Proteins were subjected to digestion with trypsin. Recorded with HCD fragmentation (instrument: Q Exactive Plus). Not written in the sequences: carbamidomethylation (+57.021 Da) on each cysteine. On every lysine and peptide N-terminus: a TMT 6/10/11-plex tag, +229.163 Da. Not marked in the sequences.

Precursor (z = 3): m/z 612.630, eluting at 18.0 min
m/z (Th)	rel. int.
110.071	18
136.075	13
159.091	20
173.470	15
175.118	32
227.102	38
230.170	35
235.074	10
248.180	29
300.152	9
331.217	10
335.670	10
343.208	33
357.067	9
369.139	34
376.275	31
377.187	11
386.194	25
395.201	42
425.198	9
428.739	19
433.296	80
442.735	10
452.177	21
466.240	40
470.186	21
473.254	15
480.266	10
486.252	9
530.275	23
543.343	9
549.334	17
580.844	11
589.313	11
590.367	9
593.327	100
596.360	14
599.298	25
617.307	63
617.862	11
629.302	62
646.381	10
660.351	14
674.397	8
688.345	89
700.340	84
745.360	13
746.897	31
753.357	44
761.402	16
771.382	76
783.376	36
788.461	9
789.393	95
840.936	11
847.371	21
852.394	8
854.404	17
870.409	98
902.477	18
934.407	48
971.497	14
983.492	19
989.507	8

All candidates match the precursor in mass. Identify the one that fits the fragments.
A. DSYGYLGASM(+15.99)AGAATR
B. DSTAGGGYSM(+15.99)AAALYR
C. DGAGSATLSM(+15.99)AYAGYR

C
b and y ions matched to peaks: 1 for A, 1 for B and 14 for C.

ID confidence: very strong
Ion assignments: 175.118 -> y1, 395.201 -> y3, 466.240 -> y4, 629.302 -> y5, 700.340 -> y6, 847.371 -> y7, 934.407 -> y8, 473.254 -> b3, 530.275 -> b4, 617.307 -> b5, 688.345 -> b6, 789.393 -> b7, 902.477 -> b8, 989.507 -> b9, 783.376 -> y7-64, 870.409 -> y8-64, 983.492 -> y9-64, 599.298 -> b5-18, 771.382 -> b7-18, 971.497 -> b9-18, 589.313 -> a5, 660.351 -> a6, 761.402 -> a7, 235.074 -> int SM(+15.99), 136.075 -> immonium Y, 230.170 -> tag ion